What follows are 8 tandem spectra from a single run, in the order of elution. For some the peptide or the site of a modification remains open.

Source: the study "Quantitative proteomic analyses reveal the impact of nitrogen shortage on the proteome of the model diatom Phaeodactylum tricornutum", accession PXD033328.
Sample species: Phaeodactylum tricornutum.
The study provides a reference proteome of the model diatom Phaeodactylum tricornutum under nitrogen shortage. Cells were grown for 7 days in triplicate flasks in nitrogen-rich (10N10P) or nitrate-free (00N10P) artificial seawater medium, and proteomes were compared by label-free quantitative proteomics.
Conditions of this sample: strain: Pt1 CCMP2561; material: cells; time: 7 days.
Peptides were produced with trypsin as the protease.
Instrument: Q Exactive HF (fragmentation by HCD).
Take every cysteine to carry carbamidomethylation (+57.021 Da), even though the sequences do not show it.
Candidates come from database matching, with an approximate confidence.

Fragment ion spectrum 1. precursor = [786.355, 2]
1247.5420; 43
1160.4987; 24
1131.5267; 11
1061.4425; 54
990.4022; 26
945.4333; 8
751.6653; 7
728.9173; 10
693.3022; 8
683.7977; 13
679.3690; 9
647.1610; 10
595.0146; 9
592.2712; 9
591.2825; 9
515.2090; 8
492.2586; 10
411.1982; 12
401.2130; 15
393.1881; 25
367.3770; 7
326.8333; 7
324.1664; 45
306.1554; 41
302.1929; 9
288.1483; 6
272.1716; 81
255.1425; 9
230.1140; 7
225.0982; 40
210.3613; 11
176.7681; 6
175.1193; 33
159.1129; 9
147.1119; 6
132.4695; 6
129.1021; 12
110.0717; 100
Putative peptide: SVHSVASEEEDEPR picked at isotope +1
Estimated probability: 0.99
Ions assigned:
1247.5420; 43 y(11)
1160.4987; 24 y(10)
1131.5267; 11 ?
1061.4425; 54 y(9)
990.4022; 26 y(8)
945.4333; 8 ?
751.6653; 7 ?
728.9173; 10 ?
693.3022; 8 ?
683.7977; 13 y(12)-H2O 2+
679.3690; 9 ?
647.1610; 10 ?
595.0146; 9 ?
592.2712; 9 ?
591.2825; 9 ?
515.2090; 8 ?
492.2586; 10 b(5)-H2O
411.1982; 12 b(4)
401.2130; 15 y(3)
393.1881; 25 b(4)-H2O
367.3770; 7 ?
326.8333; 7 ?
324.1664; 45 b(3)
306.1554; 41 b(3)-H2O
302.1929; 9 ?
288.1483; 6 ?
272.1716; 81 y(2)
255.1425; 9 y(2)-NH3
230.1140; 7 ?
225.0982; 40 int HS
210.3613; 11 ?
176.7681; 6 ?
175.1193; 33 y(1)
159.1129; 9 a(2)
147.1119; 6 ?
132.4695; 6 ?
129.1021; 12 ?
110.0717; 100 H immonium

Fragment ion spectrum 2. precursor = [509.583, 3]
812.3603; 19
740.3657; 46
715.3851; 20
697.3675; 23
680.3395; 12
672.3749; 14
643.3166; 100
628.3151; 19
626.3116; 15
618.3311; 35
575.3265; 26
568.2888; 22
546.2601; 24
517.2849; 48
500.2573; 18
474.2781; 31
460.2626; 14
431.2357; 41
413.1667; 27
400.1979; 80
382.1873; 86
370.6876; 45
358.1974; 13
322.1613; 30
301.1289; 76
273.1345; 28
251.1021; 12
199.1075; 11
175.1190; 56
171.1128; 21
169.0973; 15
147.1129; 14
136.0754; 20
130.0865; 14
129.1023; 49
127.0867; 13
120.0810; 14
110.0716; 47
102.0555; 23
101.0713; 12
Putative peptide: HYVPAEDPTGGGK(+43.01)R
Estimated probability: 0.90
Ions assigned:
812.3603; 19 b(7)
740.3657; 46 ?
715.3851; 20 y(7)
697.3675; 23 y(7)-H2O
680.3395; 12 ?
672.3749; 14 ?
643.3166; 100 ?
628.3151; 19 ?
626.3116; 15 ?
618.3311; 35 y(6)
575.3265; 26 ?
568.2888; 22 b(5)
546.2601; 24 ?
517.2849; 48 y(5)
500.2573; 18 y(5)-NH3
474.2781; 31 ?
460.2626; 14 y(4)
431.2357; 41 ?
413.1667; 27 int PAED
400.1979; 80 b(3)
382.1873; 86 b(3)-H2O
370.6876; 45 ?
358.1974; 13 y(7) 2+
322.1613; 30 ?
301.1289; 76 b(2)
273.1345; 28 a(2)
251.1021; 12 ?
199.1075; 11 int PT
175.1190; 56 y(1)
171.1128; 21 int PT-CO
169.0973; 15 int PA
147.1129; 14 ?
136.0754; 20 Y immonium
130.0865; 14 ?
129.1023; 49 ?
127.0867; 13 ?
120.0810; 14 ?
110.0716; 47 H immonium
102.0555; 23 E immonium
101.0713; 12 ?

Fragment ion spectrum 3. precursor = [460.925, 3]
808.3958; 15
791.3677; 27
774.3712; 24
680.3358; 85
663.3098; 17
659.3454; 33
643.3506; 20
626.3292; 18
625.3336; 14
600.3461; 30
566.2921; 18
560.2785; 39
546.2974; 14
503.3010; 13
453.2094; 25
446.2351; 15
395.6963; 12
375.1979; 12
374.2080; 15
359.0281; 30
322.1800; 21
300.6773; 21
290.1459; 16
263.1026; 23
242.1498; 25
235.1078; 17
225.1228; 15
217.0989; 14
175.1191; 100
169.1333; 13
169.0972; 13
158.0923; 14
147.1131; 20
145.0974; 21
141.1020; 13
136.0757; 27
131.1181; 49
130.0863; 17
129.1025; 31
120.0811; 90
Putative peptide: KGPAVDGLPAEK(+43.01)R
Estimated probability: 0.40
Could also be: another sequence or form - 0.60
Ions assigned:
808.3958; 15 ?
791.3677; 27 ?
774.3712; 24 ?
680.3358; 85 ?
663.3098; 17 ?
659.3454; 33 ?
643.3506; 20 y(5)
626.3292; 18 y(5)-NH3
625.3336; 14 b(7)
600.3461; 30 ?
566.2921; 18 ?
560.2785; 39 ?
546.2974; 14 y(4)
503.3010; 13 ?
453.2094; 25 ?
446.2351; 15 ?
395.6963; 12 ?
375.1979; 12 ?
374.2080; 15 ?
359.0281; 30 ?
322.1800; 21 y(5) 2+
300.6773; 21 ?
290.1459; 16 ?
263.1026; 23 ?
242.1498; 25 ?
235.1078; 17 ?
225.1228; 15 ?
217.0989; 14 ?
175.1191; 100 y(1)
169.1333; 13 ?
169.0972; 13 b(2)-NH3
158.0923; 14 y(1)-NH3
147.1131; 20 ?
145.0974; 21 ?
141.1020; 13 ?
136.0757; 27 ?
131.1181; 49 ?
130.0863; 17 ?
129.1025; 31 ?
120.0811; 90 ?

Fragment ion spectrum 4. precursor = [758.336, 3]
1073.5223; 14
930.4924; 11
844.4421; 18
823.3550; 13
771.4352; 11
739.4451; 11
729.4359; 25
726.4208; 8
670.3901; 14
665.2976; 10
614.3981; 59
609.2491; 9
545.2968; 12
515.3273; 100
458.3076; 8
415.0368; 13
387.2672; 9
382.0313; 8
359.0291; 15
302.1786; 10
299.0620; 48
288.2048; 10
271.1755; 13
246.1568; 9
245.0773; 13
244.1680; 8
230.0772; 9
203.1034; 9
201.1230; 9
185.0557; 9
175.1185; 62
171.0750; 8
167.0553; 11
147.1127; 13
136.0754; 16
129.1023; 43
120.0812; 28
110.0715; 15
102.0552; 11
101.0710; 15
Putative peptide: ETVHTDGTNDEDNDDVGAVLR picked at isotope +1
Estimated probability: 0.85
Could also be: another sequence or form - 0.15
Ions assigned:
1073.5223; 14 y(10)
930.4924; 11 ?
844.4421; 18 y(8)
823.3550; 13 b(8)-H2O
771.4352; 11 ?
739.4451; 11 ?
729.4359; 25 y(7)
726.4208; 8 ?
670.3901; 14 ?
665.2976; 10 b(6)-H2O
614.3981; 59 y(6)
609.2491; 9 ?
545.2968; 12 ?
515.3273; 100 y(5)
458.3076; 8 y(4)
415.0368; 13 ?
387.2672; 9 y(3)
382.0313; 8 ?
359.0291; 15 ?
302.1786; 10 ?
299.0620; 48 ?
288.2048; 10 y(2)
271.1755; 13 y(2)-NH3
246.1568; 9 ?
245.0773; 13 int DE
244.1680; 8 ?
230.0772; 9 int ND
203.1034; 9 a(2)
201.1230; 9 int TV
185.0557; 9 ?
175.1185; 62 y(1)
171.0750; 8 ?
167.0553; 11 ?
147.1127; 13 ?
136.0754; 16 ?
129.1023; 43 ?
120.0812; 28 ?
110.0715; 15 H immonium
102.0552; 11 a(1)
101.0710; 15 ?

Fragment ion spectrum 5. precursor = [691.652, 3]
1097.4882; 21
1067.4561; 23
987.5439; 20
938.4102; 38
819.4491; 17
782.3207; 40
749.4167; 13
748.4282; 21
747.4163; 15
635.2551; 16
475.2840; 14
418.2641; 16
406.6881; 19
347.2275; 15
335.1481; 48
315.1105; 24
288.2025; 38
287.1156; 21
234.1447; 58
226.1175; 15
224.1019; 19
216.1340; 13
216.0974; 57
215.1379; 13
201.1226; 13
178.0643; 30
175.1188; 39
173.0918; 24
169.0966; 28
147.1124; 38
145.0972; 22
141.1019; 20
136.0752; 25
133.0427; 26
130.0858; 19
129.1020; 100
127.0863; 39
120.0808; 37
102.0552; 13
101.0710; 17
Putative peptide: CK(+43.01)FEGDKSDSESLEAISK
Estimated probability: 0.30
Could also be: another sequence or form - 0.70
Ions assigned:
1097.4882; 21 ?
1067.4561; 23 ?
987.5439; 20 ?
938.4102; 38 ?
819.4491; 17 ?
782.3207; 40 ?
749.4167; 13 ?
748.4282; 21 ?
747.4163; 15 y(7)
635.2551; 16 ?
475.2840; 14 ?
418.2641; 16 y(4)
406.6881; 19 ?
347.2275; 15 y(3)
335.1481; 48 ?
315.1105; 24 b(2)-NH3
288.2025; 38 ?
287.1156; 21 ?
234.1447; 58 y(2)
226.1175; 15 ?
224.1019; 19 ?
216.1340; 13 y(2)-H2O
216.0974; 57 ?
215.1379; 13 ?
201.1226; 13 y(4)-NH3 2+
178.0643; 30 ?
175.1188; 39 ?
173.0918; 24 ?
169.0966; 28 ?
147.1124; 38 y(1)
145.0972; 22 ?
141.1019; 20 ?
136.0752; 25 ?
133.0427; 26 a(1)
130.0858; 19 y(1)-NH3
129.1020; 100 y(1)-H2O
127.0863; 39 ?
120.0808; 37 F immonium
102.0552; 13 E immonium
101.0710; 17 ?

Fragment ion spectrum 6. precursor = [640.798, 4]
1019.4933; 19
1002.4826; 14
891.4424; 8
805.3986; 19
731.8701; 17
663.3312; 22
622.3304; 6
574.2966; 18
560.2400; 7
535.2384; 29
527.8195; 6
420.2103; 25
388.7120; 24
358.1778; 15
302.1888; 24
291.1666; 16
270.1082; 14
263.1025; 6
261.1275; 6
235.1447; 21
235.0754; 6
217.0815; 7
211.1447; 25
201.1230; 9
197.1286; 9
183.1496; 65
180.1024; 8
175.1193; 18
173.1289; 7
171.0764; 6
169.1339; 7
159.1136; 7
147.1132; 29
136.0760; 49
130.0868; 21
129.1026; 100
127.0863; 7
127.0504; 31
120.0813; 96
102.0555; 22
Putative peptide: GDPIM(+15.99)SDSEFDSLKQDLKDEGSK picked at isotope +3
Estimated probability: 0.99
Ions assigned:
1019.4933; 19 y(9)
1002.4826; 14 y(9)-NH3
891.4424; 8 y(8)
805.3986; 19 y(14) 2+
731.8701; 17 y(13) 2+
663.3312; 22 y(6)
622.3304; 6 y(11)-NH3 2+
574.2966; 18 y(10) 2+
560.2400; 7 int PIM(+15.99)SD
535.2384; 29 y(5)
527.8195; 6 ?
420.2103; 25 y(4)
388.7120; 24 y(7) 2+
358.1778; 15 int PIM(+15.99)
302.1888; 24 ?
291.1666; 16 y(3)
270.1082; 14 b(3)
263.1025; 6 int FD
261.1275; 6 int IM(+15.99)
235.1447; 21 ?
235.0754; 6 int M(+15.99)S
217.0815; 7 int SE
211.1447; 25 int PI
201.1230; 9 int SL
197.1286; 9 ?
183.1496; 65 int PI-CO
180.1024; 8 ?
175.1193; 18 ?
173.1289; 7 int SL-CO
171.0764; 6 ?
169.1339; 7 ?
159.1136; 7 ?
147.1132; 29 y(1)
136.0760; 49 ?
130.0868; 21 y(1)-NH3
129.1026; 100 y(1)-H2O
127.0863; 7 ?
127.0504; 31 ?
120.0813; 96 F immonium
102.0555; 22 E immonium

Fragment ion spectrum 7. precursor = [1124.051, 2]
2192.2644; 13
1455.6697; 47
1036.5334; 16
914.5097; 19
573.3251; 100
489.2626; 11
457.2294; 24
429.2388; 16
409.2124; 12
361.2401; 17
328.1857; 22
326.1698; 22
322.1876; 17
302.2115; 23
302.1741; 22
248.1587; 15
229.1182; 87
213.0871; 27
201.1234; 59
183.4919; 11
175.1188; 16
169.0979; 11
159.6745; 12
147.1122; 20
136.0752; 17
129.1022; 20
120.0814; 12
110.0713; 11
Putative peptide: DIVEVTEHTADYGELPDLTK picked at isotope +2
Estimated probability: 0.90
Ions assigned:
2192.2644; 13 ?
1455.6697; 47 ?
1036.5334; 16 ?
914.5097; 19 ?
573.3251; 100 y(5)
489.2626; 11 ?
457.2294; 24 b(4)
429.2388; 16 ?
409.2124; 12 ?
361.2401; 17 y(3)
328.1857; 22 b(3)
326.1698; 22 int LPD
322.1876; 17 ?
302.2115; 23 ?
302.1741; 22 ?
248.1587; 15 y(2)
229.1182; 87 b(2)
213.0871; 27 int PD
201.1234; 59 a(2)
183.4919; 11 ?
175.1188; 16 ?
169.0979; 11 ?
159.6745; 12 ?
147.1122; 20 y(1)
136.0752; 17 Y immonium
129.1022; 20 y(1)-H2O
120.0814; 12 ?
110.0713; 11 H immonium

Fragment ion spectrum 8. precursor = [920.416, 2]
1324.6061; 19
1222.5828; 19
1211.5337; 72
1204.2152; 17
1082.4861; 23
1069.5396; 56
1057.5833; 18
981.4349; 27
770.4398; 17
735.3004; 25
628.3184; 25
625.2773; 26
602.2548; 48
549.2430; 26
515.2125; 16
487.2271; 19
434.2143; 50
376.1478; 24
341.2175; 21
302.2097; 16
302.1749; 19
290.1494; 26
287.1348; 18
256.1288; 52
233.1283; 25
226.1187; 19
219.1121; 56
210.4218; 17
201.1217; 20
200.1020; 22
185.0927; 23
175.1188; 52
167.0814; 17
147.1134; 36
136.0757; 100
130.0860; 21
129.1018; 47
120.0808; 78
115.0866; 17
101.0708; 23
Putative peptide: SGDPSAIETFVADDVCR picked at isotope +1
Estimated probability: 0.99
Ions assigned:
1324.6061; 19 y(11)
1222.5828; 19 ?
1211.5337; 72 y(10)
1204.2152; 17 ?
1082.4861; 23 y(9)
1069.5396; 56 ?
1057.5833; 18 ?
981.4349; 27 y(8)
770.4398; 17 ?
735.3004; 25 y(6)
628.3184; 25 ?
625.2773; 26 ?
602.2548; 48 ?
549.2430; 26 y(4)
515.2125; 16 b(6)
487.2271; 19 ?
434.2143; 50 y(3)
376.1478; 24 ?
341.2175; 21 ?
302.2097; 16 ?
302.1749; 19 ?
290.1494; 26 ?
287.1348; 18 ?
256.1288; 52 int PSA
233.1283; 25 ?
226.1187; 19 ?
219.1121; 56 ?
210.4218; 17 ?
201.1217; 20 ?
200.1020; 22 ?
185.0927; 23 ?
175.1188; 52 y(1)
167.0814; 17 ?
147.1134; 36 ?
136.0757; 100 ?
130.0860; 21 ?
129.1018; 47 ?
120.0808; 78 F immonium
115.0866; 17 ?
101.0708; 23 ?